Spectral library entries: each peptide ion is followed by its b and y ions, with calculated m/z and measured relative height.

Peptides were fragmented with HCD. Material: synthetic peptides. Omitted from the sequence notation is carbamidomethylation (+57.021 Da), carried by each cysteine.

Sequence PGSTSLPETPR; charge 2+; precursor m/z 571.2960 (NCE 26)
155.081 12 b2
175.119 1 y1
242.114 10 b3
272.172 4 y2
300.161 1 y5++
343.161 8 b4
373.219 6 y3
430.193 5 b5
494.259 1 y9++
502.262 2 y4
522.770 1 y10++
543.277 16 b6
599.315 100 y5
640.330 1 b7
712.399 16 y6
769.373 2 b8
799.431 23 y7
870.420 1 b9
900.479 11 y8
987.511 15 y9
1044.532 21 y10

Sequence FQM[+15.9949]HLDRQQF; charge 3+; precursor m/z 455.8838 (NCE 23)
166.086 43 y1
276.134 20 b2
280.618 8 b4++
294.145 2 y2
337.160 5 b5++
394.673 3 b6++
403.711 7 y6++
472.241 9 y7++
472.724 6 b7++
536.753 12 b8++
545.759 100 y8++
560.229 14 b4
578.305 8 y4
600.783 98 b9++
609.788 62 y9++
693.331 22 y5
806.416 10 y6
943.474 2 y7

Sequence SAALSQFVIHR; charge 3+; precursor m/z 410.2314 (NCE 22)
159.076 36 b2
175.119 5 y1
213.135 1 y3++
230.114 13 b3
262.669 1 y4++
312.178 8 y2
336.203 2 y5++
343.198 3 b4
400.232 5 y6++
425.262 18 y3
430.230 1 b5
443.748 40 y7++
500.290 34 y8++
524.330 13 y4
535.809 100 y9++
558.288 2 b6
571.327 11 y10++
671.399 17 y5
705.357 2 b7
799.457 4 y6
886.489 11 y7

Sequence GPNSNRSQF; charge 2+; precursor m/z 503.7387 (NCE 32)
155.081 34 b2
166.086 27 y1
269.124 7 b3
357.170 6 b7++
421.199 6 b8++
475.228 26 y8++
537.278 11 y4
626.300 13 b6
651.321 40 y5
713.333 6 b7
738.353 78 y6
841.391 12 b8
852.396 100 y7

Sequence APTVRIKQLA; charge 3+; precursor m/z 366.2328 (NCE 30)
169.097 12 b2
203.139 44 y2
331.198 6 y3
383.750 3 b7++
414.277 17 y7++
447.780 7 b8++
459.293 5 y4
464.801 100 y8++
504.322 4 b9++
513.327 63 y9++
525.314 1 b5
572.377 2 y5
728.478 9 y6
766.493 3 b7
827.546 9 y7
894.552 2 b8
928.594 16 y8

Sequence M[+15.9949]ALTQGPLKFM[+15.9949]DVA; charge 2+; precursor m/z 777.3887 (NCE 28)
189.123 6 y2
219.080 85 b2
332.164 100 b3
433.212 26 b4
451.186 3 y4
552.299 4 b10++
561.270 11 b5
598.254 5 y5
618.292 11 b6
625.817 6 b11++
683.331 27 b12++
715.344 3 b7
726.349 15 y6
732.865 3 b13++
828.428 7 b8
839.433 2 y7
936.486 17 y8
956.523 7 b9
993.507 34 y9
1121.566 4 y10
1222.614 25 y11
1250.627 3 b11
1335.698 5 y12
1365.654 4 b12

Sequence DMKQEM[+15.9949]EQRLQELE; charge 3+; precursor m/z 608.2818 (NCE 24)
148.060 61 y1
261.145 18 y2
390.187 2 y3
503.228 2 b4
518.246 2 y4
596.287 4 y9++
596.758 4 b9++
653.300 7 b10++
717.329 23 b11++
724.838 2 y11++
781.851 100 b12++
788.885 5 y12++
838.393 37 b13++

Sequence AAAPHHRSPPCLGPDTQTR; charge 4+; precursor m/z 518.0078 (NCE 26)
143.081 6 b2
214.119 2 b3
276.167 5 y2
359.180 53 y6++
387.691 13 y7++
394.858 27 b11+++
404.225 6 y3
432.552 3 b12+++
451.560 10 b13+++
505.273 19 y4
511.768 2 b10++
555.935 3 b16+++
586.953 2 y15+++
591.783 100 b11++
619.304 6 y16+++
620.300 23 y5
621.301 5 y11++
632.304 2 b18+++
642.983 3 y17+++
648.325 31 b12++
666.662 3 y18+++
676.836 81 b13++
717.353 63 y6
774.374 27 y7
782.875 8 b15++
828.422 3 b8
887.458 2 y8

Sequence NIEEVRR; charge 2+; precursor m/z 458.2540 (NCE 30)
175.119 100 y1
228.134 35 b2
280.169 35 y4++
344.690 10 y5++
357.177 13 b3
401.233 31 y6++
430.288 13 y3
559.331 10 y4
688.374 60 y5
741.389 31 b6

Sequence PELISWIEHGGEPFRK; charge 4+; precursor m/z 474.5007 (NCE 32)
147.113 6 y1
227.103 87 b2
264.145 5 y7+++
274.171 71 y4++
303.214 7 y2
309.831 12 y8+++
340.187 75 b3
352.846 3 y9+++
367.203 1 y6++
390.540 5 y10+++
395.714 12 y7++
450.282 25 y3
452.567 3 y11+++
453.271 23 b4
464.243 100 y8++
481.577 3 y12+++
519.272 2 y13+++
528.765 49 y9++
540.303 19 b5
547.335 57 y4
553.287 1 b9++
556.967 1 y14+++
581.798 1 b10++
585.307 65 y10++
610.309 2 b11++
674.830 4 b12++
676.378 3 y5
678.346 25 y11++
721.862 70 y12++
723.357 6 b13++
726.382 7 b6
733.399 10 y6
778.404 17 y13++
790.421 45 y7
834.946 1 y14++
839.466 1 b7
927.480 12 y8
1056.522 9 y9
1169.606 3 y10
1355.686 1 y11

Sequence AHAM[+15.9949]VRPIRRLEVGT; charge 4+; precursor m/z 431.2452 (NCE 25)
120.066 3 y1
177.087 1 y2
209.103 21 b2
276.155 1 y3
280.140 1 b3
341.676 1 b6++
402.233 1 b10+++
415.746 41 y7++
427.176 1 b4
432.602 1 y11+++
472.288 1 y8++
481.614 3 y12+++
482.942 3 b12+++
505.293 100 y13+++
515.965 1 b13+++
520.814 3 y9++
534.972 3 b14+++
550.979 18 y14+++

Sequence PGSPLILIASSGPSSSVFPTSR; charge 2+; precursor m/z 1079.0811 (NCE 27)
175.119 10 y1
452.250 19 b5
460.251 59 y4
565.334 43 b6
607.320 24 y5
678.419 57 b7
791.503 35 b8
862.540 18 b9
1036.604 14 b11
1064.537 33 y10
1121.559 44 y11
1208.591 34 y12
1295.623 66 y13
1366.660 100 y14
1479.744 39 y15
1697.911 15 b18

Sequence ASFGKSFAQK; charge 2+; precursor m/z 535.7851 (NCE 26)
147.113 28 y1
159.076 17 b2
275.171 8 y2
306.145 2 b3
346.208 6 y3
354.706 3 y6++
363.166 6 b4
383.216 10 y7++
398.703 2 b8++
456.751 100 y8++
462.732 1 b9++
491.261 11 b5
493.277 6 y4
500.267 71 y9++
578.293 3 b6
580.309 32 y5
708.404 11 y6
725.362 5 b7
765.425 52 y7
796.399 14 b8
912.494 25 y8
924.457 19 b9
999.526 2 y9